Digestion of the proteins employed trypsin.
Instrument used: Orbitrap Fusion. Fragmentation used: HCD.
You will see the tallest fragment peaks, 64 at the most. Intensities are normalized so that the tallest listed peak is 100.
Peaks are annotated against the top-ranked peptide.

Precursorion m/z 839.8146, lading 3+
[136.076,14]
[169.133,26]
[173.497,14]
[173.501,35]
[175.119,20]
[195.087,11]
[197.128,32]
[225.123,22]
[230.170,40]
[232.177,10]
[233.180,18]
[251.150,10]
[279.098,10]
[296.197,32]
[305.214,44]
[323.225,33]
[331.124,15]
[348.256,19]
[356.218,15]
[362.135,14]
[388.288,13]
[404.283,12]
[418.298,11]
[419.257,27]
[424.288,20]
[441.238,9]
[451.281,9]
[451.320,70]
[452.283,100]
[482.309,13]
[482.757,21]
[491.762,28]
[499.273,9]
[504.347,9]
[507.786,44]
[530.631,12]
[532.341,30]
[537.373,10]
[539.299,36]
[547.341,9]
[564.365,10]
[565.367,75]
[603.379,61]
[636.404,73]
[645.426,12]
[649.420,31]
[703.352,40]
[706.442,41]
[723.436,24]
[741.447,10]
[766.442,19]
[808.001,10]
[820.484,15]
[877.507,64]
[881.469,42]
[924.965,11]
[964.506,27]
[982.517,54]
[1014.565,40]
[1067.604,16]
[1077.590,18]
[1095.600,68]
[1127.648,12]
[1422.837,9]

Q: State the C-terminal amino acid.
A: K, that is, lysine.

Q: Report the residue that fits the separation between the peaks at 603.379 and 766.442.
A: Gap 163.063: tyrosine (Y), residue mass 163.063.

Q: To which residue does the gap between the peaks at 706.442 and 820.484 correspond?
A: Gap 114.042: asparagine (N), residue mass 114.043.

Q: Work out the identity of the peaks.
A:
mz,ion
451.32,y1 +K[+304.2071]
649.42,y3 +PT
706.44,y4 +G
820.48,y5 +N
877.51,y6 +G
1014.57,y7 +H
507.79,y7²⁺
1127.65,y8 +I
1422.84,y11 +PVV
419.26,b1 +[+304.2071]-N
532.34,b2 +L
603.38,b3 +A
766.44,b4 +Y
881.47,b5 +D
982.52,b6 +T
1095.60,b7 +L
499.27,y7-NH3²⁺
964.51,b6-H2O
1077.59,b7-H2O
504.35,a2
1067.60,a7
169.13,PV-CO internal
195.09,HG internal
197.13,PV internal
251.15,IH internal
279.10,YD internal
296.20,PVV internal
136.08,imm Y
305.21,intact tag

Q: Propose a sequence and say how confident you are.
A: [+304.2071]-NLAYDTLPVVIHGNGPTK[+304.2071] - secure

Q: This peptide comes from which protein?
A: Procollagen-lysine,2-oxoglutarate 5-dioxygenase 1 (Plod1, Q63321), residues 231 to 248.

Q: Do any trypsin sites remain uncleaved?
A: Missed cleavages: none.

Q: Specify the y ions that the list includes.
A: y1, y3, y4, y5, y6, y7, y8 and y11.

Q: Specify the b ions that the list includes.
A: b1, b2, b3, b4, b5, b6 and b7.